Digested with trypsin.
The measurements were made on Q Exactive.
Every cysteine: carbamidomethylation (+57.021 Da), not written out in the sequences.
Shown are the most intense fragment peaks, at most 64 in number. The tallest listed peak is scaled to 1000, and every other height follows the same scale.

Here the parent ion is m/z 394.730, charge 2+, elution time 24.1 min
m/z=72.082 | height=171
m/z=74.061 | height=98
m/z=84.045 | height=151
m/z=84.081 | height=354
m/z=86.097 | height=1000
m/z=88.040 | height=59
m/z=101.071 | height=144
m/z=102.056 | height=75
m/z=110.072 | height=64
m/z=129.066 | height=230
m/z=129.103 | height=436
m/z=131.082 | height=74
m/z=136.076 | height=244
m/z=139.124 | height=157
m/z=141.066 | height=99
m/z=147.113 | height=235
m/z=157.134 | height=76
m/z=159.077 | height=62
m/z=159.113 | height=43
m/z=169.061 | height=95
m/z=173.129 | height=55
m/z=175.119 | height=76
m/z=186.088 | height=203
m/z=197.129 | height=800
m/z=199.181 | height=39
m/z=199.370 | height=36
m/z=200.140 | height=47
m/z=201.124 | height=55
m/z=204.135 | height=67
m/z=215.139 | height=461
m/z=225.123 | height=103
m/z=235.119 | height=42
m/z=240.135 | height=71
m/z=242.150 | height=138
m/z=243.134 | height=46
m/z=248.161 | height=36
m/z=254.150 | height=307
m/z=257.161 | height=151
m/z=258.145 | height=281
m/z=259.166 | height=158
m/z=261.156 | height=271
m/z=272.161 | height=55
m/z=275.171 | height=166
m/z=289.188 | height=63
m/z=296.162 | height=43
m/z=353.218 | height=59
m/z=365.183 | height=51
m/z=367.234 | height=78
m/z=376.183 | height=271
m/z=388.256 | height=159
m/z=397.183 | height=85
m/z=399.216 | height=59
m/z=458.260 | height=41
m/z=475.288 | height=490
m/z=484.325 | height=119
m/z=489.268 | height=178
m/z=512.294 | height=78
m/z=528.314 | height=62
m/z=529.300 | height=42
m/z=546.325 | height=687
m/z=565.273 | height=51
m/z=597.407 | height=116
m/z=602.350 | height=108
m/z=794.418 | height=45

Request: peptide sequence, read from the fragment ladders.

Precursor (2+) at m/z 394.730: neutral mass 787.445 Da.

Start at 19.018 (water plus a proton) and follow the y series from the C-terminus:
y1 147.113: +128.095 = K
y2 275.171: +128.058 = Q
y3 388.256: +113.085 = L/I
y4 475.288: +87.032 = S
y5 546.325: +71.037 = A
From the end of the y ladder to the whole peptide (MH+): 242.13 = possibly E + L/I, or K + N

The steps fix [242.13]ASLQK, where a mass stands for residues that they leave open. Each L may be isoleucine.

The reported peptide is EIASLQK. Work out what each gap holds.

242.13: EI, 242.127 by calculation
Its calculated mass is 787.444 Da, and the precursor gives 787.445.

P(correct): 98%
Ions assigned:
immonium E-H2O: 84.045
immonium K-NH3: 84.081
immonium L/I: 86.097
immonium Q: 101.071
a1: 102.056
y1-H2O: 129.103
y1: 147.113
a2: 215.139
b2-H2O: 225.123
b2: 243.134
internal IAS-H2O: 254.150
y2-H2O: 257.161
y2-NH3: 258.145
internal IAS: 272.161
y2: 275.171
b3-H2O: 296.162
y3: 388.256
y4-NH3: 458.260
y4: 475.288
y5-H2O: 528.314
y5-NH3: 529.300
y5: 546.325